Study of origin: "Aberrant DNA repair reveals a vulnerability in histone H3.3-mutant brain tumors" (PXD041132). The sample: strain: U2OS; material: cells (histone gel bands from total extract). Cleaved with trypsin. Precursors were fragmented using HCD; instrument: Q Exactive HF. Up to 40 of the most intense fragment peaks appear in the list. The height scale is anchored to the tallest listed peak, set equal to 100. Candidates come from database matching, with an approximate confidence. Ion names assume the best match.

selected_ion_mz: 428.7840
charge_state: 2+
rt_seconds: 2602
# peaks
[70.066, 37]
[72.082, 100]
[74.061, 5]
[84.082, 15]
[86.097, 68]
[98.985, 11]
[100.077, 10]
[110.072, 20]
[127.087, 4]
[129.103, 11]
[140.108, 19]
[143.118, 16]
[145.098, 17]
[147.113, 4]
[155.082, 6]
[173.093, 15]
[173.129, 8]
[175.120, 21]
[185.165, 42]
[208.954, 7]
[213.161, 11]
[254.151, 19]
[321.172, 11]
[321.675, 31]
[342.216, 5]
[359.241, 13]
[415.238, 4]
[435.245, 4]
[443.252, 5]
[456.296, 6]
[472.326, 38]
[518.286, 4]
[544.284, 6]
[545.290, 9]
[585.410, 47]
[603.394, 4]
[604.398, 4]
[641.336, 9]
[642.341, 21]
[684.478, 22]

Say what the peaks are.
175.120 y1 +R
359.241 y2 +K[Propionyl]
472.326 y3 +I
585.410 y4 +L
684.478 y5 +V
173.093 b2 +AT
342.216 y2-NH3
155.082 b2-H2O
254.151 b3-H2O
145.098 a2
185.165 internal-VL-CO
213.161 internal-VL
72.082 Imm-V
74.061 Imm-T
86.097 Imm-L/I

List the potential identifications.
ATVLIK[Propionyl]R
Confidence: 0.90

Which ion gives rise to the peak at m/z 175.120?
Ion y1 is the peak at m/z 175.120: the last residue (R), charge 1+.